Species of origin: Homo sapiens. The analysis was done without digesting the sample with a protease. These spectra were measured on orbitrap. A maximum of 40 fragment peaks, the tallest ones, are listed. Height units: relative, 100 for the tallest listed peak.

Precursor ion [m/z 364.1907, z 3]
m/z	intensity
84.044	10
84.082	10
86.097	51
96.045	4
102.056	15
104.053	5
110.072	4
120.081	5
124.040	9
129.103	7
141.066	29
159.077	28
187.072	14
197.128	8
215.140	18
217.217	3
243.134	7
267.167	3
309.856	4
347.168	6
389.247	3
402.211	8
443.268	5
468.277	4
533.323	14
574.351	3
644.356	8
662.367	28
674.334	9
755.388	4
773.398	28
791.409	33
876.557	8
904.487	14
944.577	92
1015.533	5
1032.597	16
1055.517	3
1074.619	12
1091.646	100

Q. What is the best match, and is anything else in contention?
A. GELEEMRKV (very strong)

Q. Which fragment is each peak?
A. [(86.10, "imm(L/I)"), (791.41, "y(6)"), (773.40, "y(6)-H2O"), (662.37, "y(5)"), (159.08, "a(2)"), (102.06, "imm(E)"), (904.49, "y(7)"), (187.07, "b(2)"), (533.32, "y(4)"), (84.04, "imm(E-H2O)"), (84.08, "imm(K-NH3)"), (644.36, "y(5)-H2O"), (104.05, "imm(M)"), (1015.53, "y(8)-H2O"), (267.17, "y(4)²⁺")]

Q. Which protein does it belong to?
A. Nesprin-3 (SYNE3, Q6ZMZ3), residues 300 to 308.

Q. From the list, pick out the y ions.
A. y4, y5, y6 and y7.